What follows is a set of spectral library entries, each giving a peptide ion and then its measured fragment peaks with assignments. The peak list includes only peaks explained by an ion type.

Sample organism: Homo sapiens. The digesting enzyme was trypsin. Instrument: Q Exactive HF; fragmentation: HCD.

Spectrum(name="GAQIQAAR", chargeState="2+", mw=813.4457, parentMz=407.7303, msms={84.05: (13.5, "imm. Q-NH3"), 86.10: (3.6, "imm. L/I"), 101.07: (100.0, "a(2)"), 112.09: (2.2, "imm. R-NH3"), 115.09: (9.9, "int(AA-CO)"), 129.07: (35.5, "b(2)"), 143.08: (8.9, "int(AA)"), 158.09: (2.8, "y(1)-NH3"), 175.12: (21.3, "y(1)"), 200.10: (3.4, "int(AQ)"), 214.16: (4.8, "int(QI-CO)"), 229.13: (5.3, "a(3)"), 242.15: (4.0, "int(QI)"), 246.16: (7.6, "y(2)"), 257.12: (24.4, "b(3)"), 300.17: (1.8, "y(3)-NH3"), 317.19: (21.2, "y(3)"), 342.21: (2.1, "a(4)"), 353.18: (3.6, "b(4)-NH3"), 370.21: (1.9, "b(4)"), 398.73: (2.1, "precursor-H2O 2+"), 427.24: (4.5, "y(4)-H2O"), 428.23: (8.1, "y(4)-NH3"), 445.25: (45.3, "y(4)"), 558.34: (37.5, "y(5)"), 669.37: (7.3, "y(6)-NH3"), 686.40: (7.6, "y(6)")})
Confidence: 99%